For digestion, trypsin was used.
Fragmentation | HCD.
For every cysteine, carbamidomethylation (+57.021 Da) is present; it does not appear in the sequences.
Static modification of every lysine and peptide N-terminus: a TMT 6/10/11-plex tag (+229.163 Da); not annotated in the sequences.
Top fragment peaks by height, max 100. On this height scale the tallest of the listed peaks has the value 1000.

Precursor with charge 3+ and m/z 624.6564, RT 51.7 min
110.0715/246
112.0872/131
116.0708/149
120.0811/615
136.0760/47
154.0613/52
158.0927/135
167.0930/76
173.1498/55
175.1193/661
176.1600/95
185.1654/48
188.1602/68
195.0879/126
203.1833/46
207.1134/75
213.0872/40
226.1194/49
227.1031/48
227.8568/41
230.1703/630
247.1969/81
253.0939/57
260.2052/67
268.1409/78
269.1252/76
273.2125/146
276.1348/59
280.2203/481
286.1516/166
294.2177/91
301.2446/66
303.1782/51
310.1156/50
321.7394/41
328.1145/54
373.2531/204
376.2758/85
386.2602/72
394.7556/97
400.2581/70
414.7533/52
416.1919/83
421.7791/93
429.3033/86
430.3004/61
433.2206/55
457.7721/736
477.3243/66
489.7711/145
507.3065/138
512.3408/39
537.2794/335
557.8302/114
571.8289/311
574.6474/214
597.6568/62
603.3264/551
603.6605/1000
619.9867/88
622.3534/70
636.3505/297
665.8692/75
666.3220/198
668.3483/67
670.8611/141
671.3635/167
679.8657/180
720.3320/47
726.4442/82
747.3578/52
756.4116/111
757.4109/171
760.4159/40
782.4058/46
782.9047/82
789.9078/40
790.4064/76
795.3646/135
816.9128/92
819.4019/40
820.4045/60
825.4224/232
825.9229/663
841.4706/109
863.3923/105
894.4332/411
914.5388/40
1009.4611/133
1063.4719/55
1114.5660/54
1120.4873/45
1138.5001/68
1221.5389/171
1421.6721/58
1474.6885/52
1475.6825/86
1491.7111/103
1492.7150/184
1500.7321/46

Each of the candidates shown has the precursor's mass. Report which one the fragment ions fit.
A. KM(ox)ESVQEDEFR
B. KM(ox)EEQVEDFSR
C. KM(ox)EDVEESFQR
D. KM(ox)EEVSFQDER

Select C (KM(ox)EDVEESFQR). Looking at matched b and y ions, we get 5 for A, 4 for B, 11 for C and 4 for D.

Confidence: very high
Assignments: 603.6605 p-64(3+)+i; 175.1193 y1; 230.1703 intact tag; 120.0811 F immonium; 603.3264 p-64(3+); 894.4332 y7; 537.2794 y4; 666.3220 y5; 1221.5389 y10-64; 286.1516 y2-17; 489.7711 b4(2+); 795.3646 y6; 158.0927 y1-17; 1009.4611 y8; 112.0872 R-17 immonium; 294.2177 b1(2+); 1138.5001 y9; 668.3483 b7(2+); 433.2206 y3-17; 303.1782 y2; 1120.4873 y9-18; 914.5388 b4-64